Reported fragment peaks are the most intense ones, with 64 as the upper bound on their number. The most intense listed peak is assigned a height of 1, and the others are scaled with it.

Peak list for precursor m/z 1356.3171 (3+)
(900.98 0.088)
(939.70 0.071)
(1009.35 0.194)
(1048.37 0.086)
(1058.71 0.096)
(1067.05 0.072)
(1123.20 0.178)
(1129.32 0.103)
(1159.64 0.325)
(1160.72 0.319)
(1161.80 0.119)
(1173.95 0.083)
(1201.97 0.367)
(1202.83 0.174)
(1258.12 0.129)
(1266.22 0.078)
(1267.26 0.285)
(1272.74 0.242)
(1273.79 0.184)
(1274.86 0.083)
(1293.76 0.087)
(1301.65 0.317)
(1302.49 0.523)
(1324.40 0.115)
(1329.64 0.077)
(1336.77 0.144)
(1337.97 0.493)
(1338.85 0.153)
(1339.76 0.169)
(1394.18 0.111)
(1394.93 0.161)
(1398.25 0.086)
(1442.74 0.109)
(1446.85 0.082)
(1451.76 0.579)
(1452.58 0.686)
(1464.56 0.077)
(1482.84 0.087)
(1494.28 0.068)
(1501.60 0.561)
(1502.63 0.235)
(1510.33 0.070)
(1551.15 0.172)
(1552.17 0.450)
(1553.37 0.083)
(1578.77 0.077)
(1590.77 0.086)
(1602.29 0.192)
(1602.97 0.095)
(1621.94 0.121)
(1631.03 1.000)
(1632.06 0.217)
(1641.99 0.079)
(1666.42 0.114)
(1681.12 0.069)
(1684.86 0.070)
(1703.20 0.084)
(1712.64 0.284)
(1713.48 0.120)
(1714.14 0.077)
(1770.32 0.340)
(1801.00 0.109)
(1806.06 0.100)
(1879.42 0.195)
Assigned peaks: 1631.03 -> y31++, 1451.76 -> y27++, 1501.60 -> y28++, 1302.49 -> y24++, 1337.97 -> y25++, 1552.17 -> y29++, 1201.97 -> y22++, 1770.32 -> y33++, 1712.64 -> y32++, 1009.35 -> y18++, 1602.29 -> y30++, 1123.20 -> y20++, 1621.94 -> y31-H2O++, 1394.18 -> y26++, 1801.00 -> y16+, 1058.71 -> y19++, 900.98 -> y16++, 1048.37 -> b9-H2O+, 1173.95 -> y21++, 1464.56 -> b13+, 1684.86 -> y15-NH3+
Proposed peptide: FYFADYGTTVDLAAEGTEVTDVTEVVLPFSHN(deam)ESTLK
Est. probability: 70%
Not ruled out: none

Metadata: Sample conditions: medium: YCFA medium. The protease used was trypsin. Precursors were fragmented using CID. Fragment tolerance: 0.5 m/z.